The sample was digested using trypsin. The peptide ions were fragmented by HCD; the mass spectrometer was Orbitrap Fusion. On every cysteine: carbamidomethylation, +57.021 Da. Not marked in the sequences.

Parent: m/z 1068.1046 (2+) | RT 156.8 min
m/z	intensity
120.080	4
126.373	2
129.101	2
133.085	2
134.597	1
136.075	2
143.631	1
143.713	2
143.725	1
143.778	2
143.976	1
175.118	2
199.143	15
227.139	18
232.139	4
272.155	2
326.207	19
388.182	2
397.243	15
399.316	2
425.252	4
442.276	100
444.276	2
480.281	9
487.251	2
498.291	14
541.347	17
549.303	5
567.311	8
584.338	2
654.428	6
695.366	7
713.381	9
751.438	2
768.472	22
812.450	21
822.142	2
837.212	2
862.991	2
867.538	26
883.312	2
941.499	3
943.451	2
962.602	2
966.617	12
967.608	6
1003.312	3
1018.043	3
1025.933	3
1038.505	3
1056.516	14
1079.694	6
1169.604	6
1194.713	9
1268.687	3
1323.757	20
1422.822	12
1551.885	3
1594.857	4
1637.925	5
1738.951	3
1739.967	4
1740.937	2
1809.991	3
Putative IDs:
- (+26)-SLVATSQVEDLVVNLVPLGR, highly likely, 85%
- another sequence or form, less likely, 15%
Mods: an acetaldehyde adduct on the N-terminus
Cleavages seen: 16 of 19
Precursor neutral mass: 2134.195 Da
Fragment ions: 175.118 -> y1 +R, 232.139 -> y2 +G, 442.276 -> y4 +PL, 541.347 -> y5 +V, 654.428 -> y6 +L, 768.472 -> y7 +N, 867.538 -> y8 +V, 966.617 -> y9 +V, 1079.694 -> y10 +L, 1194.713 -> y11 +D, 1323.757 -> y12 +E, 1422.822 -> y13 +V, 1637.925 -> y15 +SQ, 1738.951 -> y16 +T, 1809.991 -> y17 +A, 227.139 -> b2 +(+26)-SL, 326.207 -> b3 +V, 397.243 -> b4 +A, 498.291 -> b5 +T, 713.381 -> b7 +SQ, 812.450 -> b8 +V, 941.499 -> b9 +E, 1056.516 -> b10 +D, 1169.604 -> b11 +L, 1268.687 -> b12 +V, 1594.857 -> b15 +VNL, 425.252 -> y4-NH3, 751.438 -> y7-NH3, 480.281 -> b5-H2O, 567.311 -> b6-H2O, 695.366 -> b7-H2O, 1038.505 -> b10-H2O, 199.143 -> a2, 388.182 -> int. ATSQ, 1739.967 -> y16+i